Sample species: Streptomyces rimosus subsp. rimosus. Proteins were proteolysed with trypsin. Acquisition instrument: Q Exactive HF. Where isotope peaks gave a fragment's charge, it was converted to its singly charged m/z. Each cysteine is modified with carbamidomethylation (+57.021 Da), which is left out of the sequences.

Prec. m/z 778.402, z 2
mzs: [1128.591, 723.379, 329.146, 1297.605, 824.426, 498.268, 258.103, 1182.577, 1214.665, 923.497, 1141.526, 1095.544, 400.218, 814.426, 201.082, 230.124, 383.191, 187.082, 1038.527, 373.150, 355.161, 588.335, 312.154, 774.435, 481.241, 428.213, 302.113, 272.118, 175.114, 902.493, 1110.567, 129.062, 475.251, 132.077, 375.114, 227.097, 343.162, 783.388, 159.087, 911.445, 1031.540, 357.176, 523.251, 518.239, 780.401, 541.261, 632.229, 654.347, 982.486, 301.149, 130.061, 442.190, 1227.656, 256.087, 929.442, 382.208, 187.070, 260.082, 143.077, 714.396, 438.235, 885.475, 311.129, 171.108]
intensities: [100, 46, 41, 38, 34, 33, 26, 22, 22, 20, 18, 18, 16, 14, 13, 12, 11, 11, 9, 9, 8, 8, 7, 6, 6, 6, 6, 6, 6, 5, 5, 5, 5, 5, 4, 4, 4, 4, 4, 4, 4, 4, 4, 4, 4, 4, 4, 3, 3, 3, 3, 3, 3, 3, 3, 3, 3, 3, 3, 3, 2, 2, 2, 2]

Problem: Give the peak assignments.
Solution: {"475.251": "y4", "588.335": "y5", "774.435": "y7", "902.493": "y8", "1031.540": "y9", "1128.591": "y10", "1227.656": "y11", "329.146": "b4", "428.213": "b5", "885.475": "y8-NH3", "301.149": "a4", "400.218": "a5", "355.161": "internal PEQ", "357.176": "internal GEAV", "442.190": "internal PEQS", "541.261": "internal PEQSV", "654.347": "internal PEQSVL"}

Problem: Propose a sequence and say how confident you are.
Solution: AGEAVPEQSVLEQAK, probability 99%

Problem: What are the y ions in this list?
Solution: y4, y5, y7, y8, y9, y10 and y11.

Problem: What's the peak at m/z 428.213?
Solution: The ion b5 accounts for m/z 428.213: the first 5 residues (AGEAV), charge 1+.

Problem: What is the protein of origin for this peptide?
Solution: Anti-sigma factor RsrA (rsrA, A0ABY3Z3U6), residues 84 to 98.

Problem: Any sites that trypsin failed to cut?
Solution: Missed sites: 0.